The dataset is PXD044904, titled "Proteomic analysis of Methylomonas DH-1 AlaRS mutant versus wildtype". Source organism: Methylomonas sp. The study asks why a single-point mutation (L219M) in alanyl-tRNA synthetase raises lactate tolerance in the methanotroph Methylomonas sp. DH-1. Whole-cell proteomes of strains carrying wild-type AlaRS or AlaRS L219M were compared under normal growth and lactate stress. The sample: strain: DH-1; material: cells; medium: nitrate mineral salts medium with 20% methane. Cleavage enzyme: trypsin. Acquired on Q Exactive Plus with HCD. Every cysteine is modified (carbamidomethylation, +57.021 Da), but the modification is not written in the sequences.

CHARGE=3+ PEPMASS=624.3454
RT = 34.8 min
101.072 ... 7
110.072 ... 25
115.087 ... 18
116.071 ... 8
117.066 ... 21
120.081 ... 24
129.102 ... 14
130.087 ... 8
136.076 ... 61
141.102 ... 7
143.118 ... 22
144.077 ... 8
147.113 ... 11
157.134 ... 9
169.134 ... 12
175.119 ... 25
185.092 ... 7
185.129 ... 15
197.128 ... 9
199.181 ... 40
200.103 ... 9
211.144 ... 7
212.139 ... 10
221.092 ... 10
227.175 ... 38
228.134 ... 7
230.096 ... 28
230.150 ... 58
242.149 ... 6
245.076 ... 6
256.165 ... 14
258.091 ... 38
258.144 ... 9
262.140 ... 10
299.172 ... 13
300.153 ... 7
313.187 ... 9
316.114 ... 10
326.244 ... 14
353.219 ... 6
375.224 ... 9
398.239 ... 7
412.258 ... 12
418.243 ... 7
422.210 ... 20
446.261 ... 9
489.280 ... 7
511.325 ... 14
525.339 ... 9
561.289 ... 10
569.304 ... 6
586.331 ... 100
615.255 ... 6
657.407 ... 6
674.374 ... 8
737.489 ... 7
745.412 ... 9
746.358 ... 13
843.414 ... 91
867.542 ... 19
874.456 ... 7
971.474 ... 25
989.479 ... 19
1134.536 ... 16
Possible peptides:
1. IIVVGAAIYGAPCPATAAR 0.99
Mods: only the fixed ones
Calculated monoisotopic mass: 1870.0135 Da
Precursor mass error: +0.5 ppm
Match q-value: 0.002
Protein: 3-hexulose-6-phosphate synthase (A1356_20700, A0A177MZG5)
Neutral mass: 1870.014 Da
Ion assignments:
- 175.119: y1
- 418.243: y4
- 489.280: y5
- 586.331: y6
- 746.358: y7
- 843.414: y8
- 422.210: y8++
- 971.474: y10
- 1134.536: y11
- 227.175: b2
- 326.244: b3
- 737.489: b8
- 569.304: y6-NH3
- 199.181: a2
- 157.134: int(AI-CO)
- 185.129: int(AI)
- 200.103: int(GAA)
- 221.092: int(YG)
- 228.134: int(VGA)
- 230.096: int(PC-CO)
- 256.165: int(VVG)
- 258.091: int(PC)
- 299.172: int(VGAA)
- 313.187: int(GAAI)
- 136.076: imm Y